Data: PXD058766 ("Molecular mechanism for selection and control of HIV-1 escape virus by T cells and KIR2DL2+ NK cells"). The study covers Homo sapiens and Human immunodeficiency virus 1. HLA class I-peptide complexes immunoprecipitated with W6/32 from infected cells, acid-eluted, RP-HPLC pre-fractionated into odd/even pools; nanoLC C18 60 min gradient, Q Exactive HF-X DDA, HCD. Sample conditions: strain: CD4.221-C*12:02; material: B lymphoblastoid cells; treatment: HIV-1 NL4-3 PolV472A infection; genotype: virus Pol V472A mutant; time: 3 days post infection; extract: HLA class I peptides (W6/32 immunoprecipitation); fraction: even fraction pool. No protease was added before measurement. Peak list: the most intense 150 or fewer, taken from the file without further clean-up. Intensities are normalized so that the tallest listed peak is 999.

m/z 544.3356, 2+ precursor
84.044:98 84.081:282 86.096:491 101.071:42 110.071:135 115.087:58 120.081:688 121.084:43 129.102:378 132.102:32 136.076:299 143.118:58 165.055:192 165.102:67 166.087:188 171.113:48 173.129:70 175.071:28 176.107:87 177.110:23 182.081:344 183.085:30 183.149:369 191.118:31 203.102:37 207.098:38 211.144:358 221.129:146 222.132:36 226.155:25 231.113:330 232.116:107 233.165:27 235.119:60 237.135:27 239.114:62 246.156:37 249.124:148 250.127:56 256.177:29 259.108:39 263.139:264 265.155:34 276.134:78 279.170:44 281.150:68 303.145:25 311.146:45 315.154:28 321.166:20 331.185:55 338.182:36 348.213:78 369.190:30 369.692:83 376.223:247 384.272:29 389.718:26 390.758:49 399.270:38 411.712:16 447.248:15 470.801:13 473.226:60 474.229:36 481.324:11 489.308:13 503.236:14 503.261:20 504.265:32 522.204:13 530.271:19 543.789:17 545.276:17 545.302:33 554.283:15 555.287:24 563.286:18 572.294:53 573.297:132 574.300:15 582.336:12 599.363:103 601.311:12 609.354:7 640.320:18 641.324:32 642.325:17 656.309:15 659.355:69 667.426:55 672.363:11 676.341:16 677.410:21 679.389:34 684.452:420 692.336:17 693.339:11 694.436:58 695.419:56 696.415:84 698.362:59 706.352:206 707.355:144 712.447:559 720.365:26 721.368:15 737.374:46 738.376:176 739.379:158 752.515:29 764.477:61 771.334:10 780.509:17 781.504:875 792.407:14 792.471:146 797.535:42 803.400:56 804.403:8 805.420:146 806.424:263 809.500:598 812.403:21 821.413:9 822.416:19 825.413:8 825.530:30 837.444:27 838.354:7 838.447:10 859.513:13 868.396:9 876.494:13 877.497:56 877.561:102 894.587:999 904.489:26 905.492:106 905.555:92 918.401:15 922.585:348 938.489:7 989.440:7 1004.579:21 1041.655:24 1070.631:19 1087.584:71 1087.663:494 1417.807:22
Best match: RVKTNLPIF, probability 99%
Modified residues: none | Formula: C51H86N14O12 | Precursor mass error: +1.5 ppm | Matched intensity: 47% | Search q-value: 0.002 | Protein match: Sorting nexin-3 (SNX3, O60493) | Position in protein: 52-60 | Protein's organism: Homo sapiens
Peak labels: 166.087: y(1), 279.170: y(2), 376.223: y(3), 489.308: y(4), 256.177: b(2), 384.272: b(3), 599.363: b(5), 712.447: b(6), 809.500: b(7), 922.585: b(8), 582.336: b(5)-NH3, 694.436: b(6)-H2O, 695.419: b(6)-NH3, 348.213: b(6)-NH3++, 792.471: b(7)-NH3, 905.555: b(8)-NH3, 684.452: a(6), 781.504: a(7), 894.587: a(8), 1087.663: prec, 84.081: immonium K-NH3, 86.096: immonium L/I, 120.081: immonium F, 121.084: immonium F M+1